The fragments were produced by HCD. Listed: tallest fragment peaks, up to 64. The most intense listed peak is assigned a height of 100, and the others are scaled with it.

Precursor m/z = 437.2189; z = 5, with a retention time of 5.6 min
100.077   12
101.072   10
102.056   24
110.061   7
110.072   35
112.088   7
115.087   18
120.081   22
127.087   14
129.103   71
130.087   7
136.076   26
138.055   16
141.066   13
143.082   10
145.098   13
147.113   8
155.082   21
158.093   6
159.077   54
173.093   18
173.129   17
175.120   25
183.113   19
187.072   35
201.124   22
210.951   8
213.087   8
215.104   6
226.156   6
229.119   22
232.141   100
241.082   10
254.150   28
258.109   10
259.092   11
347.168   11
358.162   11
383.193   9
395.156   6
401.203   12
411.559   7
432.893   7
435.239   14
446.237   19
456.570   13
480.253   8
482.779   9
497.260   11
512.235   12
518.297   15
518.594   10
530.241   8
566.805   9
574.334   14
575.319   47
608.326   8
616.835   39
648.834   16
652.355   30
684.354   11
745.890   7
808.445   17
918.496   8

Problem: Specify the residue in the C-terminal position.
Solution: Residue: arginine (R).

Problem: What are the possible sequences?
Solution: ATVEEVDAAM(ox)NARPHKVDGR (99%)

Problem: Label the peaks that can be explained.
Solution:
102.056 → imm. E
110.072 → imm. H
112.088 → imm. R-NH3
115.087 → int(AA-CO)
143.082 → int(AA)
145.098 → a2
155.082 → b2-H2O
158.093 → y1-NH3
159.077 → int(DA-CO)
173.093 → b2
173.129 → int(TV-CO)
175.120 → y1
183.113 → int(TV-H2O)
187.072 → int(DA)
201.124 → int(TV)
215.104 → int(VD)
229.119 → int(VE)
232.141 → y2
241.082 → int(EE-H2O)
254.150 → b3-H2O
258.109 → int(DAA)
259.092 → int(EE)
347.168 → y3
358.162 → int(VEE)
383.193 → b4-H2O
401.203 → b4
432.893 → y11+++
446.237 → y4
456.570 → y12+++
480.253 → y13+++
482.779 → y8++
512.235 → b5-H2O
518.297 → y9++
518.594 → y14+++
530.241 → b5
566.805 → y10-NH3++
574.334 → y5
575.319 → y10++
616.835 → y11-CH4SO++
648.834 → y11++
652.355 → y12-CH4SO++
684.354 → y12++
808.445 → y7

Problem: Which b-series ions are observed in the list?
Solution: b2, b4 and b5.

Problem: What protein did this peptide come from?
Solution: Heterogeneous nuclear ribonucleoprotein A1 (HNRNPA1, P09651), residues 63 to 82; it is shared, with other genes numbering 1.

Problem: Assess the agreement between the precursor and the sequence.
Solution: Expected m/z 437.2192; deviation -0.7 ppm.